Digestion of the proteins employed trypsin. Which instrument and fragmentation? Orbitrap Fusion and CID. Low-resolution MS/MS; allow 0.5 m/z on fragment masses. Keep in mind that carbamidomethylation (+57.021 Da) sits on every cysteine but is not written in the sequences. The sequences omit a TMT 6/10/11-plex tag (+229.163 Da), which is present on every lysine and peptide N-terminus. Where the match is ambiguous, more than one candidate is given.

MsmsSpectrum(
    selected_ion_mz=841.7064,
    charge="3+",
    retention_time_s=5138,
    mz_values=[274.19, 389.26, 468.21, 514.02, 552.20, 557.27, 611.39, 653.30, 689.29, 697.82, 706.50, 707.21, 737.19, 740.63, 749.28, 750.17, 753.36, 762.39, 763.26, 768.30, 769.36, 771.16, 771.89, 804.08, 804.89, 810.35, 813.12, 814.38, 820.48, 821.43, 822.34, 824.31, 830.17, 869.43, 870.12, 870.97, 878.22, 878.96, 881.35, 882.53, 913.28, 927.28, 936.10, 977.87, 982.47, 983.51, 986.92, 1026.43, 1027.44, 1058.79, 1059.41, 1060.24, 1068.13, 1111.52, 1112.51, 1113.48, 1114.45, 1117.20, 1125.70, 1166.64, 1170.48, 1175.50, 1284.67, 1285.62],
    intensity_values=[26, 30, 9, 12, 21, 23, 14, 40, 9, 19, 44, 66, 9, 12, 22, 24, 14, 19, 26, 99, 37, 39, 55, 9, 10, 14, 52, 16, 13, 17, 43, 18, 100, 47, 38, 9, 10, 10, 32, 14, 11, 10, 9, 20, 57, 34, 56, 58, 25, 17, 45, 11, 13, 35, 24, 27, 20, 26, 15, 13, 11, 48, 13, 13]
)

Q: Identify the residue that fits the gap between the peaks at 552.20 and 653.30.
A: Delta = 101.10; match: threonine (T) (residue mass 101.05).

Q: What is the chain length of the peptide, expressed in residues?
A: Residue count: 19.

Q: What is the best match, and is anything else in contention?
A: M[+15.9949]TCDCLSGNQETLDTYDVR (confidence 0.99)

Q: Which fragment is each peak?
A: y2 (274.19), y3 (389.26), y4 (552.20), y10-18^2 (611.39), y5 (653.30), b10^2 (707.21), y13^2 (749.28), b4 (753.36), b11-18^2 (762.39), y6 (768.30), y6+i (769.36), b11^2 (771.16), b12-18^2 (813.12), b13-18^2 (869.43), y7 (881.35), y7+i (882.53), b5 (913.28), b14^2 (936.10), y8 (982.47), y8+i (983.51), b6 (1026.43), b6+i (1027.44), b16^2 (1068.13), y9 (1111.52), y9+i (1112.51), b7 (1113.48), b7+i (1114.45), b17^2 (1125.70), b8 (1170.48), b18^2 (1175.50)

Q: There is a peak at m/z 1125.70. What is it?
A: The peak at m/z 1125.70 is b17^2: the first 17 residues (MTCDCLSGNQETLDTYD), charge 2+.